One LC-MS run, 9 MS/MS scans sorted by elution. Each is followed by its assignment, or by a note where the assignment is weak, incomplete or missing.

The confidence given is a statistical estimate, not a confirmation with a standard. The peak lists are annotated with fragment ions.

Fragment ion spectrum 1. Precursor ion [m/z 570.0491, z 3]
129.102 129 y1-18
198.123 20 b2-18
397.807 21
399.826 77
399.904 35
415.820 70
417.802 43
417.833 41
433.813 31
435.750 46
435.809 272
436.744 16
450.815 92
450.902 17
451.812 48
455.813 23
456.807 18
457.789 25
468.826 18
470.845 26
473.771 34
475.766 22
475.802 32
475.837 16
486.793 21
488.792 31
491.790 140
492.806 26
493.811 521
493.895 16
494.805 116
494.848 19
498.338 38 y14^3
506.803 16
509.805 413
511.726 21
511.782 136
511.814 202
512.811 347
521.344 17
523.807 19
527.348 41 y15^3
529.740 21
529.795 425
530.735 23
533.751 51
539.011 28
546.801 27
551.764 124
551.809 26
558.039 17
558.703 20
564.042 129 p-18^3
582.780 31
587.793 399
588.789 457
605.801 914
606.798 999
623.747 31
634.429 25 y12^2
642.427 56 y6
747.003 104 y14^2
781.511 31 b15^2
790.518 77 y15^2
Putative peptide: KSPKKAKVAKPKKAAK
Match probability: 90%
Error: +0.5 ppm; Bond coverage: 5 of 15; Neutral mass: 1707.125 Da; Order not shown by the fragments: P3-K4, K5-K10, P11-A15

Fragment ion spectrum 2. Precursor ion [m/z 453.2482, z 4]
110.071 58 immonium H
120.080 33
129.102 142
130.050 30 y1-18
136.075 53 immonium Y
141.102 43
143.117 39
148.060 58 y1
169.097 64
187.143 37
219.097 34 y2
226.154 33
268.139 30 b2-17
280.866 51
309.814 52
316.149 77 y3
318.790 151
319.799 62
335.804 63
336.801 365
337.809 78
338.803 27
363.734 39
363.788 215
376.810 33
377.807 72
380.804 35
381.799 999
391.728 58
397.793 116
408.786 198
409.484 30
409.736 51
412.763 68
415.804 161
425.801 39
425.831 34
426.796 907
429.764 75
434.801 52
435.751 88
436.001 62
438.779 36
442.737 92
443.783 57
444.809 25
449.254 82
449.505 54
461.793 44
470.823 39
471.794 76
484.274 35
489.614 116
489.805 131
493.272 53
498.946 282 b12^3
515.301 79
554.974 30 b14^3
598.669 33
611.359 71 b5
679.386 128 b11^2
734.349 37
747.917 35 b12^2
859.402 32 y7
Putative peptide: QRTPKIQVYSRHPAE
Match probability: 90%
Error: -0.5 ppm; Bond coverage: 6 of 14; Neutral mass: 1808.964 Da; Order not shown by the fragments: Q1-K5, I6-V8, Y9-R11

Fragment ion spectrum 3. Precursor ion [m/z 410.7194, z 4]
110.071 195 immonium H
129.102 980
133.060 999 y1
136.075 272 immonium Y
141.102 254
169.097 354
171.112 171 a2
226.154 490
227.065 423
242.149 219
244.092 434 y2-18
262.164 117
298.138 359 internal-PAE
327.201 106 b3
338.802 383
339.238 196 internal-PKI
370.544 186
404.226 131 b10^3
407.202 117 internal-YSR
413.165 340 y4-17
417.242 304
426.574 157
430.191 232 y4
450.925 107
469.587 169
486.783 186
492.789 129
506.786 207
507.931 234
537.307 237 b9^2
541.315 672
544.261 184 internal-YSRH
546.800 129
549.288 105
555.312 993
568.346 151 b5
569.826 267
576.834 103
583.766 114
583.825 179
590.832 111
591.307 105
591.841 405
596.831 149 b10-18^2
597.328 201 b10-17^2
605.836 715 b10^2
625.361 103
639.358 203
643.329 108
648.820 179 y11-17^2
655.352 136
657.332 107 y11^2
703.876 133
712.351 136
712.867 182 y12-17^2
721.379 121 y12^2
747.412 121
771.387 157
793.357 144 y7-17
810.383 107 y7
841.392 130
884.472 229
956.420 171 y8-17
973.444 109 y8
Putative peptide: TPKIQVYSRHPAEN
Match probability: 99%
Error: +0.4 ppm; Bond coverage: 8 of 13; Neutral mass: 1638.848 Da; Order not shown by the fragments: T1-P2, I4-Q5, S8-R9, P11-E13

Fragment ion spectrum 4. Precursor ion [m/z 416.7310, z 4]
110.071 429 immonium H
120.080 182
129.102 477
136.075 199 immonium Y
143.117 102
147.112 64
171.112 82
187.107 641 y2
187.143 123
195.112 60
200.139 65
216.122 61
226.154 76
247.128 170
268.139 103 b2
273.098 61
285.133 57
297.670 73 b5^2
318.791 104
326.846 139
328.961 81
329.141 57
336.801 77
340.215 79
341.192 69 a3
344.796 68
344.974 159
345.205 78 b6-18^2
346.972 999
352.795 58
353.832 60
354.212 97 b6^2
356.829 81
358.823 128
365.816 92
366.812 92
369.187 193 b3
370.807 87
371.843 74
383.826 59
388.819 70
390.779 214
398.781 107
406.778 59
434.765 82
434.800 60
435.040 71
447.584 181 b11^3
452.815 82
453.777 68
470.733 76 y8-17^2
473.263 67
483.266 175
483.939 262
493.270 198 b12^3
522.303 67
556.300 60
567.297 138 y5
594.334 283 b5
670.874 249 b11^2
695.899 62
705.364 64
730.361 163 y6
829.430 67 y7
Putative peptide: [-17.0265]-QRTPKIQVYSRHPA
Match probability: 99%
Error: -0.3 ppm; Bond coverage: 9 of 13; Neutral mass: 1662.895 Da; Order not shown by the fragments: Q1-R2, P4-K5, S10-R11, P13-A14

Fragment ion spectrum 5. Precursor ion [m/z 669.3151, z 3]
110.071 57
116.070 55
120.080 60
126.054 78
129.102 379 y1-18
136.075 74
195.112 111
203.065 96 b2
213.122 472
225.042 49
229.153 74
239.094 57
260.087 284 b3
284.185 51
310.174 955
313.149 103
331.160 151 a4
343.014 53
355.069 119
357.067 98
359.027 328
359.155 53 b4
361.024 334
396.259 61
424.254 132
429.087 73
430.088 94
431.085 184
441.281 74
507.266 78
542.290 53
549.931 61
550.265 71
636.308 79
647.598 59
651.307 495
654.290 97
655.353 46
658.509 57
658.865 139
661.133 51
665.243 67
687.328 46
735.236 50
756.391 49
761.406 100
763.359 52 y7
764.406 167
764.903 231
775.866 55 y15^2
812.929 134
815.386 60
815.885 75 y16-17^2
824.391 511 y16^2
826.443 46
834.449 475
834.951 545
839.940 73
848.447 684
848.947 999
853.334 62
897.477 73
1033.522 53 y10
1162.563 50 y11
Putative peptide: SDGVPSDSVEAAKNASNTEK
Match probability: 90%
Error: -0.1 ppm; Bond coverage: 7 of 19; Neutral mass: 2004.923 Da; Order not shown by the fragments: S1-D2, S6-V9, A11-K13, N14-K20

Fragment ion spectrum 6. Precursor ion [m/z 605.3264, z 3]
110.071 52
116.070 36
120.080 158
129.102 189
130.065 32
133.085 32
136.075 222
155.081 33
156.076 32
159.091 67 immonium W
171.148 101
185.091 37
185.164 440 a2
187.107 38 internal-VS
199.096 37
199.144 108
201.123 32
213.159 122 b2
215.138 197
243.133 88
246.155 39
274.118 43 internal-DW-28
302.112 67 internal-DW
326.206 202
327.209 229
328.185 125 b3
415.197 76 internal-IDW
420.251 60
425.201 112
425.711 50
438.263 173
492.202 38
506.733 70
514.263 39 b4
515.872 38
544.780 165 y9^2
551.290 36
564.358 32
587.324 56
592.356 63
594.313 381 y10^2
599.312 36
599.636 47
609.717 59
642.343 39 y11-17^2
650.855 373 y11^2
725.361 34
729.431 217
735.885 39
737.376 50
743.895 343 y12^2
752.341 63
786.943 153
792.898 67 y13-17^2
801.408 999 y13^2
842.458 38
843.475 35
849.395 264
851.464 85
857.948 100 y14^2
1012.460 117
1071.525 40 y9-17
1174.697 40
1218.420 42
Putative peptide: VIDWLVSNQSVRNRQ
Match probability: 90%
Error: -1.2 ppm; Bond coverage: 6 of 14; Neutral mass: 1812.957 Da; Order not shown by the fragments: S7-Q15

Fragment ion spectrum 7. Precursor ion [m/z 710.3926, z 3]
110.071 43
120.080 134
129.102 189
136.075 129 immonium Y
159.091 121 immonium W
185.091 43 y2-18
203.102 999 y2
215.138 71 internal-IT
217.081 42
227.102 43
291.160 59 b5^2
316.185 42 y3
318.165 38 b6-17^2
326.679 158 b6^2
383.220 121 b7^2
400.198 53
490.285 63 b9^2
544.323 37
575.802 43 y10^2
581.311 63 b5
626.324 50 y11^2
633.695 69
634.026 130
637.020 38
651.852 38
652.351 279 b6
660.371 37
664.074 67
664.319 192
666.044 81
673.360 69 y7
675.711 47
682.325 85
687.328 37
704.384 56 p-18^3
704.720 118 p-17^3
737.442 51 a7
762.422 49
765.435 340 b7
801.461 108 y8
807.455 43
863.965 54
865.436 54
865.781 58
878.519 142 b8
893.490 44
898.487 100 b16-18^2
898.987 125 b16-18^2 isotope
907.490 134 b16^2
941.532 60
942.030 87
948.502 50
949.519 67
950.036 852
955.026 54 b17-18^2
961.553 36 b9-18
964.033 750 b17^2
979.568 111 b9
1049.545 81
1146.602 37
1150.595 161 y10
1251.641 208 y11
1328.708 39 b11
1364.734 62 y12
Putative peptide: ARQPQAIITWYKRGGSLPS
Match probability: 99%
Error: +0.9 ppm; Bond coverage: 9 of 18; Neutral mass: 2128.156 Da; Order not shown by the fragments: A1-Q5, W10-Y11, R13-S16, P18-S19

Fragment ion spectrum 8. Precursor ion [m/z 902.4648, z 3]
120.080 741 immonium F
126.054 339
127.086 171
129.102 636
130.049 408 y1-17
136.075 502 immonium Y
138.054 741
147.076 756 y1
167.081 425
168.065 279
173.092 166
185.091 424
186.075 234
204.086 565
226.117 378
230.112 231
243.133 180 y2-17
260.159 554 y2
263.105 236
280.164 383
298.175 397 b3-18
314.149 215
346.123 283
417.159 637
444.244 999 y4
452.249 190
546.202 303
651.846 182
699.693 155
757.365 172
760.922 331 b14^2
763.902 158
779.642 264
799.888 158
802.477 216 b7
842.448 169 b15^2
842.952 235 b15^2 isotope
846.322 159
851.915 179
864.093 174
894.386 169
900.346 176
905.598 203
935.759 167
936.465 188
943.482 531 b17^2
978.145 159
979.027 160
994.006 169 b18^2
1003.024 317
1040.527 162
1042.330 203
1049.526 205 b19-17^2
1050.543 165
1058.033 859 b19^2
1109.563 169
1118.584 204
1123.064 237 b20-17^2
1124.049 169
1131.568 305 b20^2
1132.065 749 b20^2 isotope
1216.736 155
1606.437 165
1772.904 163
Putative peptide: LTTTRKTPQGPPEIYSDTQFPSLQ
Match probability: 90%
Error: +0.7 ppm; Bond coverage: 9 of 23; Neutral mass: 2704.373 Da; Order not shown by the fragments: L1-T7, P8-I14, S16-D17, P21-S22

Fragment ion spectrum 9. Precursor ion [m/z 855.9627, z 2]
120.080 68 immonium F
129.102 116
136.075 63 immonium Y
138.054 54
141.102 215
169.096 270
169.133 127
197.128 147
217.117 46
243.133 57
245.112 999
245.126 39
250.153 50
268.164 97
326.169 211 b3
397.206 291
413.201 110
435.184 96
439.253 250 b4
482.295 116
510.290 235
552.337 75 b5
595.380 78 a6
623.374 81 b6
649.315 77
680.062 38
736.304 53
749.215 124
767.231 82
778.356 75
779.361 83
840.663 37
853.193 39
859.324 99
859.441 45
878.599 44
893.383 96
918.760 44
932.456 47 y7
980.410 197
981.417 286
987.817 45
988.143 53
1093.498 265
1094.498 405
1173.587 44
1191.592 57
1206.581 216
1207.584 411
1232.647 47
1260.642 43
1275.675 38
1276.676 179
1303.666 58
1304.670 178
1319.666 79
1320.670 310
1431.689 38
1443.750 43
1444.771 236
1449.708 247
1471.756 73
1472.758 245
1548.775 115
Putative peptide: VEPLLARQLYYFAQ
Match probability: 50%
Neutral mass: 1709.911 Da

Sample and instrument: Origin (species): Homo sapiens. HLA ligandomics of clear cell renal cell carcinoma tumors, paired non-tumor kidney tissue and benign tissues was used to find tumor-exclusive HLA-presented peptides. These were intersected with ccRCC-enriched pathway genes from transcriptomics to propose immunotherapy targets. Sample details: material: tumor tissue; clinical group: clear cell renal cell carcinoma; extract: HLA class II peptides (Tü39 and L243 immunoprecipitation). Enzyme: none (no digestion step). Tandem mass spectra were obtained on LTQ Orbitrap by means of HCD fragmentation.